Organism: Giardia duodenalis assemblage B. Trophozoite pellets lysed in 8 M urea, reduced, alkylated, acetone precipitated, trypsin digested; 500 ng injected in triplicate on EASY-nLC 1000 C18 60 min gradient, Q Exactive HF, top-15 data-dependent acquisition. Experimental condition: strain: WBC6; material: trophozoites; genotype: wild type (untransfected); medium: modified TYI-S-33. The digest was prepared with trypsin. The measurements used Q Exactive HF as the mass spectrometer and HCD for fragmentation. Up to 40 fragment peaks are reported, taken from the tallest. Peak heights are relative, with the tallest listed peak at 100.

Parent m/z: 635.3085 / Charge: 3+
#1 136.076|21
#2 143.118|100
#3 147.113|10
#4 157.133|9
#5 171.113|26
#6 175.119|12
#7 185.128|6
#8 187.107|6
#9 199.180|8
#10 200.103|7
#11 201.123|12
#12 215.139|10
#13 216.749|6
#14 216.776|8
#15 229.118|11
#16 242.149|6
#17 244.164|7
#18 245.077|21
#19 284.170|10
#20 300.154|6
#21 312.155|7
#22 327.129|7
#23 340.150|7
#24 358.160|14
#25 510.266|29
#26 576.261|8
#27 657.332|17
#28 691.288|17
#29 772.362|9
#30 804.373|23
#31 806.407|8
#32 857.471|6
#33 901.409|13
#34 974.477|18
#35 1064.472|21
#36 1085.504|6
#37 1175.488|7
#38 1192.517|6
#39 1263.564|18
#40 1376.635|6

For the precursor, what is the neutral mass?
1902.904 Da, from (m/z − 1.00728) × 3.

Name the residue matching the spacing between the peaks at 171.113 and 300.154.
Observed difference: 129.041. Matching residue: glutamate (E). Residue mass: 129.043.

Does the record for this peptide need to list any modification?
The answer is no.

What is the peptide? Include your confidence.
  GIEDILAQYEDFPEHK (prob. 0.99)

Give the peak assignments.
147.113 -> y1 | 284.170 -> y2 | 510.266 -> y4 | 657.332 -> y5 | 772.362 -> y6 | 901.409 -> y7 | 1064.472 -> y8 | 1192.517 -> y9 | 1263.564 -> y10 | 1376.635 -> y11 | 171.113 -> b2 | 300.154 -> b3 | 1175.488 -> y9-NH3 | 143.118 -> a2 | 157.133 -> internal-LA-CO | 185.128 -> internal-LA | 200.103 -> internal-AQ | 201.123 -> internal-DI-CO | 229.118 -> internal-DI | 245.077 -> internal-ED | 340.150 -> internal-IED-H2O | 358.160 -> internal-IED | 136.076 -> Y immonium

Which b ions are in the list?
b2 and b3.